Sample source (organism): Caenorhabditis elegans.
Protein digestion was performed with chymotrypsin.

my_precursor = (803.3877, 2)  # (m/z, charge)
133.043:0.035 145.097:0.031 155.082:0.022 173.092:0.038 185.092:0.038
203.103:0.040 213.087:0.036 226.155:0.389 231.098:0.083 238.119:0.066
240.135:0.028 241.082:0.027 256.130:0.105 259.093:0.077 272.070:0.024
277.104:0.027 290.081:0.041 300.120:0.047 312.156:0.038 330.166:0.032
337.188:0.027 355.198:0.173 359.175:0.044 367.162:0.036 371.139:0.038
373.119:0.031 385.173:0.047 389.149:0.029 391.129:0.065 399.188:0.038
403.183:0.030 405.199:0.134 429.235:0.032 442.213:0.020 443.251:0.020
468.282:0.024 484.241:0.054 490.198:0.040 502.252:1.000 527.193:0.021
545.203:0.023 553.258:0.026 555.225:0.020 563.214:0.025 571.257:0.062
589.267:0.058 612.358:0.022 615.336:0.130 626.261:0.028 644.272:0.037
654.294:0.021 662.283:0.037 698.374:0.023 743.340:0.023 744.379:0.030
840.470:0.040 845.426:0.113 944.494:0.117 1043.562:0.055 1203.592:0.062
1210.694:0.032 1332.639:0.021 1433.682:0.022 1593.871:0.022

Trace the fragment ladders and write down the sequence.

The 2+ precursor at m/z 803.3877 corresponds to a neutral mass of 1604.761 Da.

y series from the C-terminal end, starting value H2O + H+ (19.018):
y2 277.104: +258.086 = a gap consistent with E + E
y3 405.199: +128.095 = K
y4 502.252: +97.053 = P
y5 615.336: +113.084 = L/I
y6 744.379: +129.043 = E
y7 845.426: +101.047 = T
y8 944.494: +99.068 = V
y9 1043.562: +99.068 = V
y10 1203.592: +160.030 = C(+57.02)
y11 1332.639: +129.047 = E
y12 1433.682: +101.043 = T
From the end of the y ladder to the whole peptide (MH+): 172.09 = a gap that could be A + T

Beginning at a proton (1.007), read the b ions from the N-terminus:
b2 173.092: +172.085 = a gap that could be A + T
b4 403.183: +230.091 = a gap that could be E + T, or M + V
b5 563.214: +160.031 = C(+57.02)
b6 662.283: +99.069 = V

So far the sequence reads [172.085 Da]TEC[+57.0215]VVTELPK[258.086 Da], with masses in place of the unread parts. Mass does not tell L from I, so L stands for either.

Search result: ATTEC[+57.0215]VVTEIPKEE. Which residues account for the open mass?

- AT: calculated 172.085, observed 172.085
- EE: calculated 258.085, observed 258.086
The whole peptide comes to 1604.760 Da, against 1604.761 measured.

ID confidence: confident
Annotated peaks: imm C(cam) (133.043), a2 (145.097), b2-H2O (155.082), b2 (173.092), internal TT-H2O (185.092), internal TT (203.103), internal TE-H2O (213.087), internal PK (226.155), internal TE (231.098), b3-H2O (256.130), y2-H2O (259.093), internal EC[+57.0215]-H2O (272.070), y2 (277.104), internal EC[+57.0215] (290.081), internal VTE-H2O (312.156), internal VTE (330.166), internal PKE-H2O (337.188), internal PKE (355.198), internal C[+57.0215]VV (359.175), internal EC[+57.0215]V-H2O (371.139), internal TEC[+57.0215]-H2O (373.119), b4-H2O (385.173), internal EC[+57.0215]V (389.149), internal TEC[+57.0215] (391.129), b4 (403.183), y3 (405.199), internal VVTE (429.235), internal VTEI (443.251), internal EIPK (468.282), y4-H2O (484.241), internal TEC[+57.0215]V (490.198), y4 (502.252), b5-H2O (545.203), b5 (563.214), y5 (615.336), b6-H2O (644.272), b6 (662.283), b7-H2O (743.340), y6 (744.379), y7 (845.426), y8 (944.494), y9 (1043.562), y10 (1203.592), y11 (1332.639), y12 (1433.682)